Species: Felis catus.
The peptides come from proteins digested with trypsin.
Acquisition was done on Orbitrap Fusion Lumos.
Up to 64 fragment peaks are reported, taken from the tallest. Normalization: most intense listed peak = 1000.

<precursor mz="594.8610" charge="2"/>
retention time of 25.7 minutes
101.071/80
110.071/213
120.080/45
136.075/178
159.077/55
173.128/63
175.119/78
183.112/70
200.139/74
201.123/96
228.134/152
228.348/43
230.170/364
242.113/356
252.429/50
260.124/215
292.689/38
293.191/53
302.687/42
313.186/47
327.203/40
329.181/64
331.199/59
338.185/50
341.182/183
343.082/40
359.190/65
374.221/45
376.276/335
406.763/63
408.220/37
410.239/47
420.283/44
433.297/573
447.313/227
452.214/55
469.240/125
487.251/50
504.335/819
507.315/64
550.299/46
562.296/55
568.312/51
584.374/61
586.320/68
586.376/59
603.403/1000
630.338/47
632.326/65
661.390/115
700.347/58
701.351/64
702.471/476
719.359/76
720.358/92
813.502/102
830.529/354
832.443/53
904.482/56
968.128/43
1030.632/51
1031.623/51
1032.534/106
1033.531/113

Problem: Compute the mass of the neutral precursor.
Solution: The value is 1187.707 Da, the product of (m/z − 1.00728) and 2.

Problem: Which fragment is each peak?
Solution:
| m/z | ion |
|---|---|
| 376.276 | y1 |
| 433.297 | y2 |
| 504.335 | y3 |
| 603.403 | y4 |
| 702.471 | y5 |
| 830.529 | y6 |
| 159.077 | b2 |
| 260.124 | b3 |
| 359.190 | b4 |
| 487.251 | b5 |
| 586.320 | b6 |
| 586.376 | y4-NH3 |
| 813.502 | y6-NH3 |
| 507.315 | y8-NH3^2 |
| 242.113 | b3-H2O |
| 341.182 | b4-H2O |
| 469.240 | b5-H2O |
| 568.312 | b6-H2O |
| 331.199 | a4 |
| 173.128 | int. TV-CO |
| 183.112 | int. TV-H2O |
| 200.139 | int. VQ-CO |
| 201.123 | int. TV |
| 228.134 | int. VQ |
| 327.203 | int. VQV |
| 329.181 | int. TVQ |
| 101.071 | imm(Q) |
| 230.170 | intact tag |

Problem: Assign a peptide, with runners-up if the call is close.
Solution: SATVQVVAGK(tmt) (prob. 99%)

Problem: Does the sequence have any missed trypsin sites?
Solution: No missed sites.